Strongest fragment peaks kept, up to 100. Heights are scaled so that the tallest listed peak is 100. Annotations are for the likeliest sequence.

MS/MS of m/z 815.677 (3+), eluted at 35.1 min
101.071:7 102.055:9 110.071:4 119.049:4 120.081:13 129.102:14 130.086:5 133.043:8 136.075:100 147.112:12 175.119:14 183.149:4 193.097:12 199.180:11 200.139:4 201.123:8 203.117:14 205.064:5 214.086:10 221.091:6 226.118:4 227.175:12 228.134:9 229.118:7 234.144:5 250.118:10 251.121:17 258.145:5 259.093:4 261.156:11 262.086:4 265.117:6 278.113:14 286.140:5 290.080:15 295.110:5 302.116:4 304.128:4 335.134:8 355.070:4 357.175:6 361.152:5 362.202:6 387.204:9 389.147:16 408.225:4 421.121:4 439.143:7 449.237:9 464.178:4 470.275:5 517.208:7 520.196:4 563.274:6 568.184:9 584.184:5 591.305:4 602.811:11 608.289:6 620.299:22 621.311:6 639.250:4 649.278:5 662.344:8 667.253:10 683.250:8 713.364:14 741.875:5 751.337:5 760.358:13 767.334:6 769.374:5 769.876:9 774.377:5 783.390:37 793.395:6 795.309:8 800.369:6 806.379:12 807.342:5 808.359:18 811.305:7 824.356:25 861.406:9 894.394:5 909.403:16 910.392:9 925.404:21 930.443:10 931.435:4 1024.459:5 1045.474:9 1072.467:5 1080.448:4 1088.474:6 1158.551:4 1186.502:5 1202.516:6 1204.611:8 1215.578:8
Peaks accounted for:
147.11: y(1) +K
261.16: y(2) +N
362.20: y(3) +T
449.24: y(4) +S
563.27: y(5) +N
620.30: y(6) +G
751.34: y(7) +M
808.36: y(8) +G
909.40: y(9) +T
1072.47: y(10) +Y
1186.50: y(11) +N
931.44: y(17)++
295.11: b(2) +FM[Oxidation]
584.18: b(4) +C[Carbamidomethyl]E
683.25: b(5) +V
811.31: b(6) +Q
910.39: b(7) +V
129.10: y(1)-H2O
130.09: y(1)-NH3
286.14: int(VEG)
335.13: int(GYN)
357.18: int(EVQ)
389.15: int(C[Carbamidomethyl]EV)
464.18: int(EGYN)
517.21: int(C[Carbamidomethyl]EVQ)
101.07: Q immonium
102.06: E immonium
120.08: F immonium
133.04: C(cam) immonium
136.08: Y immonium
Matches:
#1 FM[Oxidation]C[Carbamidomethyl]EVQVEGYNYTGMGNSTNK, probability 80%
#2 FMC[Carbamidomethyl]EVQVEGYNYTGM[Oxidation]GNSTNK, probability 20%
From protein: ATP-dependent RNA helicase A (DHX9, Q08211) | Residues: 34-54 | Organism: Homo sapiens

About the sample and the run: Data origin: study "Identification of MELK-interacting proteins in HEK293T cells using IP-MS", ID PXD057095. Sample species: Homo sapiens. Recorded for this sample: strain: HEK293T; material: cell lysate; extract: anti-FLAG immunoprecipitate, 3×FLAG peptide eluate; time: 48 h after transfection. Enzyme used for proteolysis: trypsin. The peptide ions were fragmented by HCD; the mass spectrometer was Q Exactive HF.